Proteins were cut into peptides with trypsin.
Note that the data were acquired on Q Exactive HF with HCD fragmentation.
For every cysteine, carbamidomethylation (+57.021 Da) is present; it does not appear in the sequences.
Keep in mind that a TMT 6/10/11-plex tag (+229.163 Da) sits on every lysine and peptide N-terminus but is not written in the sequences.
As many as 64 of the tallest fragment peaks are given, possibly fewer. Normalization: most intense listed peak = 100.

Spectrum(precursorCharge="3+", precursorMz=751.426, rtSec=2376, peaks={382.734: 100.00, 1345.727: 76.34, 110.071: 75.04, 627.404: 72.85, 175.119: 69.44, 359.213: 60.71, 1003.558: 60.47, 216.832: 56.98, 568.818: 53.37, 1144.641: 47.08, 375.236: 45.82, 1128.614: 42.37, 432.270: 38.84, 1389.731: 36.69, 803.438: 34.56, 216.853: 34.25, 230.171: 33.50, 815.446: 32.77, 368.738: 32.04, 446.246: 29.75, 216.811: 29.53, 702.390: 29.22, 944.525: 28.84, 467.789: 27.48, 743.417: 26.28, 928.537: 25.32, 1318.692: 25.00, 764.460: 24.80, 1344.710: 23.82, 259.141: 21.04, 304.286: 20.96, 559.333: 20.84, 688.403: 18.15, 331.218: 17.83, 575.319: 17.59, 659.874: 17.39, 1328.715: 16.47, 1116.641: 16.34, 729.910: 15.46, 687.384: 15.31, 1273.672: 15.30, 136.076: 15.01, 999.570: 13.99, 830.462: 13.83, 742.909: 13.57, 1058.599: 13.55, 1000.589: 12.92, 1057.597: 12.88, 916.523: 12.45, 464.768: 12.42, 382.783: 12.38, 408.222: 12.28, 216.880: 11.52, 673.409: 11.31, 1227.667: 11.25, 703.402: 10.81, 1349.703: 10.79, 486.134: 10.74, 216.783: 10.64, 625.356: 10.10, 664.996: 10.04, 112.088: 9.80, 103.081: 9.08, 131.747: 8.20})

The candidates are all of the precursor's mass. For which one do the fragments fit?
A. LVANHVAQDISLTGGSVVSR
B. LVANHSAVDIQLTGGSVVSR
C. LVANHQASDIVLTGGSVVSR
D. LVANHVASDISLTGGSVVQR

LVANHVASDISLTGGSVVQR, option D.

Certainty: very high, 99%
Matched peaks: 110.071 imm(H) | 112.088 imm(R-NH3) | 175.119 y(1) | 230.171 tag ion | 382.734 b(5)^2 | 432.270 b(6)^2 | 467.789 b(7)^2 | 568.818 b(9)^2 | 625.356 b(10)^2 | 627.404 b(4) | 659.874 b(11)-H2O^2 | 702.390 y(7) | 764.460 b(5) | 803.438 y(8) | 916.523 y(9) | 1003.558 y(10) | 1116.641 y(11) | 1318.692 y(13) | 1389.731 y(14)
Apparently also in the isolation window: ESLQQLAEVTR, 2+, precursor 751.92. Ions: 375.236 y(3) | 446.246 b(2) | 559.333 b(3) | 575.319 y(5) | 687.384 b(4) | 688.403 y(6) | 815.446 b(5) | 928.537 b(6) | 999.570 b(7) | 1057.597 y(9) | 1128.614 b(8) | 1144.641 y(10)